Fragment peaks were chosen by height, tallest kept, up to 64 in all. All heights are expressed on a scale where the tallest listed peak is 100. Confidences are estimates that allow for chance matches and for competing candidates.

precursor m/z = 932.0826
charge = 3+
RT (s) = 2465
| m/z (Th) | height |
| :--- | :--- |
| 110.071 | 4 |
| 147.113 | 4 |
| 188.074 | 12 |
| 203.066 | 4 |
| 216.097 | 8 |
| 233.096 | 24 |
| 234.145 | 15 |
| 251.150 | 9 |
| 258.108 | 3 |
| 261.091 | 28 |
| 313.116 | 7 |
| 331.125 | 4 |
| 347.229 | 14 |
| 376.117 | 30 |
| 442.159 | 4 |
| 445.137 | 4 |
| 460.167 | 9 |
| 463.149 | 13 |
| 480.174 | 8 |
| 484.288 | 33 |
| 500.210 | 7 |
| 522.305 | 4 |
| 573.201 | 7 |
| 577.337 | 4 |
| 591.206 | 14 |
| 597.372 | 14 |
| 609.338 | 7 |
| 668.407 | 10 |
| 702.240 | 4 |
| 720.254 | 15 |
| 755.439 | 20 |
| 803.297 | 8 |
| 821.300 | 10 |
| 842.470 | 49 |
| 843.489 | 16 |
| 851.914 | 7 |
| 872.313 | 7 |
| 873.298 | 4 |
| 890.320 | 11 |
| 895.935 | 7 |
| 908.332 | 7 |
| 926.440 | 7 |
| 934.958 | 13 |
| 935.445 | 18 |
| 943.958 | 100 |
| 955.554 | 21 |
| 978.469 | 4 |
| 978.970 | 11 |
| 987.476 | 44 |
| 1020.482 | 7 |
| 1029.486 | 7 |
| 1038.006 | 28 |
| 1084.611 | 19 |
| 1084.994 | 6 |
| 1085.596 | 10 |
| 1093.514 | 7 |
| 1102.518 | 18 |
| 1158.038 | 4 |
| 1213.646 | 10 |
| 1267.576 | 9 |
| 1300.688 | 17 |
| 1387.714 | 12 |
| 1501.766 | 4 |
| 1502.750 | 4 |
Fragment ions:
943.96	y_18(2+)
842.47	y_8
987.48	y_19(2+)
484.29	y_4
376.12	b_3
261.09	b_2
1038.01	y_20(2+)
233.10	a_2
955.55	y_9
755.44	y_7
1084.61	y_10
935.45	y_18-NH3(2+)
1102.52	y_21(2+)
1300.69	y_12
720.25	b_6
234.15	y_2
591.21	b_5
597.37	y_5
347.23	y_3
463.15	b_4
934.96	y_18-H2O(2+)
1387.71	y_13
890.32	b_8-H2O
978.97	y_19-NH3(2+)
821.30	b_7
668.41	y_6
1213.65	y_11
251.15	internal LH
1267.58	y_24(2+)
460.17	internal EDSQ
803.30	b_7-H2O
216.10	internal SQ
1029.49	y_20-NH3(2+)
313.12	internal DSQ-H2O
1093.51	y_21-H2O(2+)
573.20	b_5-H2O
851.91	y_16(2+)
500.21	internal PSSNN
908.33	b_8
331.13	internal DSQ
445.14	b_4-H2O
1158.04	y_22-NH3(2+)
978.47	y_19-H2O(2+)
203.07	internal DS
147.11	y_1
1501.77	y_14
110.07	Imm-H
702.24	b_6-H2O
258.11	internal QE
Possible identities:
#1 MEDSQETSPSSNNSSEELSSALHLSK (confidence 0.99)
Mods: none
Elemental formula: C111H180N32O50S
Mass error: +0.5 ppm
Explained intensity: 87%
Protein: N-terminal EF-hand calcium-binding protein 1 (NECAB1, Q8N987)
Position in protein: 1-26
Measured neutral mass: 2793.226 Da
Residues the ladder does not order: M1-E2, P9-S10, S11-N12

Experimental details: Organism(s): Homo sapiens. Cleavage enzyme: trypsin. MS/MS fragmentation: HCD.